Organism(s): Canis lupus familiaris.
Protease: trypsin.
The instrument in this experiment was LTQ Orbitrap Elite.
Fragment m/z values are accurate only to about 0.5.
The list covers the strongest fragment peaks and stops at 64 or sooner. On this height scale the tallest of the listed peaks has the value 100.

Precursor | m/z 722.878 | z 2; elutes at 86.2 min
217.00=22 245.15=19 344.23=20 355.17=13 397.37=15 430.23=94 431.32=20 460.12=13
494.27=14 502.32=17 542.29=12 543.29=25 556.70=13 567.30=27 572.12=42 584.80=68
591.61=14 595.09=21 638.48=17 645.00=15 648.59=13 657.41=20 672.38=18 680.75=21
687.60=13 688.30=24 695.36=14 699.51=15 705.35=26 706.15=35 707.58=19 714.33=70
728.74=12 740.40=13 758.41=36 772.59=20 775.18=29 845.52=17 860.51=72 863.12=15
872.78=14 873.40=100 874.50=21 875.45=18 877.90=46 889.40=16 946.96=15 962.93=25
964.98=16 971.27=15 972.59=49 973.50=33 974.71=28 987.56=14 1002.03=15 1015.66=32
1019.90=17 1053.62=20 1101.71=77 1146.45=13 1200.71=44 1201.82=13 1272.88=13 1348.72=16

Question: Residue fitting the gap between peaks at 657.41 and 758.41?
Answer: Subtraction gives 101.00, which matches the residue mass of threonine (T) (101.05).

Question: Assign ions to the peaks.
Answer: y4 at 430.23; y5 at 543.29; y6 at 657.41; y7 at 758.41; y8 at 873.40; y9 at 972.59; y10 at 1101.71; y11 at 1200.71; b2 at 245.15; b3 at 344.23; b5 at 572.12; b9 at 1015.66; y7-H2O at 740.40; a2 at 217.00; precursor-H2O++ at 714.33; y4 isotope at 431.32; y8 isotope at 874.50; y9 isotope at 973.50; y11 isotope at 1201.82

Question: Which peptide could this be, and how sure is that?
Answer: PFVEVDTNLPASR, 99%

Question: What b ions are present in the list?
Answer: b2, b3, b5 and b9.

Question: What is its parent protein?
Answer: D-dopachrome decarboxylase (DDT, A0A8C0PCE8), residues 2 to 14.

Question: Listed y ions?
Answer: y4, y5, y6, y7, y8, y9, y10 and y11.

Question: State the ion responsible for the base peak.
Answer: Identity of m/z 873.40: y8 - the last 8 residues (DTNLPASR), charge 1+.